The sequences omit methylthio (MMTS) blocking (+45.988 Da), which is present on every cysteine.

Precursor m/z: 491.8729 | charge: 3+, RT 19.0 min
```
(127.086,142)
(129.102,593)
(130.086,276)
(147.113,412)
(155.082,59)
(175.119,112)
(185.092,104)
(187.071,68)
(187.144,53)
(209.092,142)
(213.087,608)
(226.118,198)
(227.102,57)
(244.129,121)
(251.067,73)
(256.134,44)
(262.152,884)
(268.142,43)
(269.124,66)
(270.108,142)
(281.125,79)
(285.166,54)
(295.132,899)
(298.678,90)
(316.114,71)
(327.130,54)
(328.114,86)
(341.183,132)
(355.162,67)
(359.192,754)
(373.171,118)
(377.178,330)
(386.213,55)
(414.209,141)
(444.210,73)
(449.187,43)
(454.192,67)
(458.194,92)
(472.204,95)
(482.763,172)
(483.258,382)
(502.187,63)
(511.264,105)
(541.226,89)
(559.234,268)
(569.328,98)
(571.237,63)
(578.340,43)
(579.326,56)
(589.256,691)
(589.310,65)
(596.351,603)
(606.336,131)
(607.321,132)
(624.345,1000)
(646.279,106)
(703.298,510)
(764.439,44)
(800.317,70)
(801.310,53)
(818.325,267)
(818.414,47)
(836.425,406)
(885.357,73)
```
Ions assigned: 175.119 (y1); 262.152 (y2); 377.178 (y3); 589.256 (y5); 295.132 (y5++); 646.279 (y6); 703.298 (y7); 818.325 (y8); 458.194 (y9++); 244.129 (b2); 373.171 (b3); 559.234 (b5); 885.357 (b9); 800.317 (y8-H2O); 449.187 (y9-H2O++); 226.118 (b2-H2O); 227.102 (b2-NH3); 355.162 (b3-H2O); 541.226 (b5-H2O); 270.108 (int PN(+0.98)G); 316.114 (int EGE); 327.130 (int PN(+0.98)GG); 328.114 (int PDD); 444.210 (int KEGE)
Sequence: DKEGEPN(+0.98)GGPDDSR
Probability correct: 0.99
Mods: deamidation on N7; Monoisotopic mass: 1472.6015 Da; Precursor error: -3.2 ppm; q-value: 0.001; Measured neutral mass: 1472.597 Da; Stretches of unproven order: D1-K2, G4-E5, P10-D11

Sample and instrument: Sample origin: Marchantia polymorpha. Proteolytic enzyme: trypsin. Fragmentation was carried out by HCD, with Orbitrap Exploris 480 as the instrument.